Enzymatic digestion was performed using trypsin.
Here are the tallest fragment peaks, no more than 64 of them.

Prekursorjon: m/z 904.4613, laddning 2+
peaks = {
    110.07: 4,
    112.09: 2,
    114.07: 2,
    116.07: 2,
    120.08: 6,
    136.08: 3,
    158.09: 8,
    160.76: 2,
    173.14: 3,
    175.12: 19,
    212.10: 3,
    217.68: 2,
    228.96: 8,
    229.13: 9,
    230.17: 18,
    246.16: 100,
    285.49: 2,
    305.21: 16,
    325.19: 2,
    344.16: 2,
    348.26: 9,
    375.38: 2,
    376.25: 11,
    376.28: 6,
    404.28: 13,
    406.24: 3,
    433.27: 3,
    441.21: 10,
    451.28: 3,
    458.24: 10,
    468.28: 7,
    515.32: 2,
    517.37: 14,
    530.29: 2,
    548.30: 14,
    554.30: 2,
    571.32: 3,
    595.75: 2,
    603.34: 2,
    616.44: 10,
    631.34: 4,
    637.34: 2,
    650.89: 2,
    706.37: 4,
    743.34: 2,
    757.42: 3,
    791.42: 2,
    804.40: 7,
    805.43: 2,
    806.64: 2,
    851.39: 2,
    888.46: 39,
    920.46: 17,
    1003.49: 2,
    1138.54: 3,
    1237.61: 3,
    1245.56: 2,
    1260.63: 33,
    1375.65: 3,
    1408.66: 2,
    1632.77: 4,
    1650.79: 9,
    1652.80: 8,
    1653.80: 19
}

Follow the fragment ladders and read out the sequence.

Converting the precursor at m/z 904.4613 (2+) to neutral mass gives 1806.908 Da.

y-ion series, C-terminus onward, starting at 19.018 (water plus a proton):
y1 175.12: +156.10 = R
y2 246.16: +71.04 = A
y4 458.24: +212.08 = maybe D + P; order not shown
y5 571.32: +113.08 = L/I
y7 757.42: +186.10 = maybe S + V; order not shown
y8 888.46: +131.04 = M
y9 1003.49: +115.03 = D
y ion 1260.63: +257.14 = maybe R + T; order not shown
y ion 1375.65: +115.02 = maybe D
Step from the final y ion to the whole peptide (MH+): 432.27 = maybe Q, or A + G, after taking off the terminal +304.21; order not shown

The b series is read from the N-terminus and starts from a proton (1.007):
b1 376.25: +375.24 = A with the terminal +304.21
b2 433.27: +57.02 = G
b3 548.30: +115.03 = maybe D
b5 706.37: +158.07 = maybe A + S, or G + T; order not shown
b6 805.43: +99.06 = V
b7 920.46: +115.03 = D
b9 1138.54: +218.08 = maybe A + M(+15.99), or M + S; order not shown
b10 1237.61: +99.07 = V

Across the two ladders, b 1138.54 to the complement of y 757.42: 87.04 = S

That gives (tmtpro)-AG[115.03][158.07]VDMSVL[212.08]AR; these steps do not settle the rest. Read L as L or I.

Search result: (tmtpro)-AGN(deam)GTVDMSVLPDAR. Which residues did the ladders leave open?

N(deam) weighs 115.027, for the gap of 115.03.
GT weighs 158.069, for the gap of 158.07.
PD weighs 212.080, for the gap of 212.08.
Total: 1806.911 Da calculated, 1806.908 Da from the precursor.

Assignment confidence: very strong, 99%
Annotated peaks: 246.16: y2+ | 888.46: y8+ | 1260.63: y12+ | 175.12: y1+ | 920.46: b7+ | 305.21: cleaved tag | 548.30: b3+ | 376.25: b1+ | 458.24: y4+ | 441.21: y4-NH3+ | 348.26: a1+ | 229.13: y2-NH3+ | 158.09: y1-NH3+ | 706.37: b5+ | 571.32: y5+ | 1138.54: b9+ | 757.42: y7+ | 1375.65: y13+ | 1237.61: b10+ | 433.27: b2+ | 112.09: immonium R-NH3 | 805.43: b6+ | 1003.49: y9+ | 344.16: y3-NH3+ | 530.29: b3-H2O+ | 554.30: y5-NH3+